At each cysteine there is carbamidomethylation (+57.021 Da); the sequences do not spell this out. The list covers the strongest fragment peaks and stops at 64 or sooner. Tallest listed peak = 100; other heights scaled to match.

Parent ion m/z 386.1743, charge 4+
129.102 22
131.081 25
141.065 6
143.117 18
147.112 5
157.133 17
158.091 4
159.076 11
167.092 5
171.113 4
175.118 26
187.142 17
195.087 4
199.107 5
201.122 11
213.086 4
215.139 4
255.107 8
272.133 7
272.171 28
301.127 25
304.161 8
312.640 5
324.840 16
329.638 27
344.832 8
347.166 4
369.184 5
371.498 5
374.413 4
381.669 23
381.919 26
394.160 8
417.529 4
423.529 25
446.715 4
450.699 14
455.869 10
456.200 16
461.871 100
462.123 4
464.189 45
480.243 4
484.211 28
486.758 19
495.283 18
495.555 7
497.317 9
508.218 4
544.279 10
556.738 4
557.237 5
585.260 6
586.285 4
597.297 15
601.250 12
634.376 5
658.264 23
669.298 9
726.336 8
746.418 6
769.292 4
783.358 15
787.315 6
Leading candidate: GTDRPDLEGHCER
Confidence: firm, 99%
Modified residues: only the fixed ones | Chemical formula: C60H96N22O24S | Calculated monoisotopic mass: 1540.6689 Da | Precursor mass error: -0.5 ppm | Bond coverage: 12 of 12 | Protein: Alpha-catenin-like protein hmp-1 (hmp-1, P90947) | Protein positions: 293-305 | Neutral mass: 1540.668 Da | Residues the ladder does not order: none
Peak assignments: 131.08: a_2+, 141.07: b_2-H2O+, 158.09: y_1-NH3+, 159.08: b_2+, 167.09: internal-GH-CO, 175.12: y_1+, 195.09: internal-GH, 213.09: internal-PD, 272.13: internal-DR, 301.13: y_4++, 304.16: y_2+, 312.64: b_6-H2O++, 329.64: y_5++, 369.18: b_7-H2O++, 371.50: y_9+++, 381.67: prec-H2O++++, 381.92: prec-NH3++++, 394.16: y_6++, 423.53: y_10+++, 450.70: y_7++, 461.87: y_11+++, 464.19: y_3+, 484.21: internal-DRPD, 495.56: y_12+++, 508.22: y_8++, 556.74: y_9++, 557.24: y_9++ isotope, 601.25: y_4+, 658.26: y_5+, 769.29: y_6-H2O+, 787.32: y_6+

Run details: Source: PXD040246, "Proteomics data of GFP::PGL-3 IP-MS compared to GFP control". The sample was prepared from Caenorhabditis elegans. The sample: material: embryos; treatment: heat stress (26 °C); extract: GFP-Trap immunoprecipitation. Digestion was done with trypsin. The mass spectrometer used was Orbitrap Exploris 480, with HCD as the fragmentation method.